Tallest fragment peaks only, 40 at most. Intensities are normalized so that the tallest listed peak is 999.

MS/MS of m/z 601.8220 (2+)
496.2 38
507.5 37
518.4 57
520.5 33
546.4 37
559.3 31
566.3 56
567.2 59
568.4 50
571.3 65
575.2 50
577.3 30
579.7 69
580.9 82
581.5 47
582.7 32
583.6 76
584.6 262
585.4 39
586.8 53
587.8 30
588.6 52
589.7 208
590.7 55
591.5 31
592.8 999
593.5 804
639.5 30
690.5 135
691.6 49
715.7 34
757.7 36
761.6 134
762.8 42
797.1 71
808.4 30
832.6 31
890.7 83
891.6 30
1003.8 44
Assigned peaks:
518.4	y4
592.8	parent-H2O^2+
690.5	y6
691.6	y6 M+1
761.6	y7
762.8	y7 M+1
890.7	y8
891.6	y8 M+1
1003.8	y9
Call: QALEATAELTR
Chance of being right: 99%
Formula: C50H87N15O19
Theoretical neutral mass: 1201.6303 Da
Mass error: -0.7 ppm
Share of listed intensity explained: 38%
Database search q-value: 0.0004
Precursor neutral mass: 1201.629 Da
Stretches of unproven order: Q1-A2, T6-A7, E8-R11

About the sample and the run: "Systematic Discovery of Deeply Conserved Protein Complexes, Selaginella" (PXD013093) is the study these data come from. The sample was sourced from Selaginella moellendorffii. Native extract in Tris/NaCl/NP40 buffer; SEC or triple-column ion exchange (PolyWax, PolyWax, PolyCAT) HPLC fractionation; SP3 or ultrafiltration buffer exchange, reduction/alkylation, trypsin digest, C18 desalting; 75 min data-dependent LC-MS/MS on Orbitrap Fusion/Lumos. Conditions of this sample: run type: fraction series; material: green tissue; extract: native protein extract, size exclusion chromatography; fraction: SEC fraction 05. The digesting enzyme was trypsin. The instrument in this experiment was Orbitrap Fusion Lumos. Fragments were measured at unit resolution, so match them within 0.5 m/z.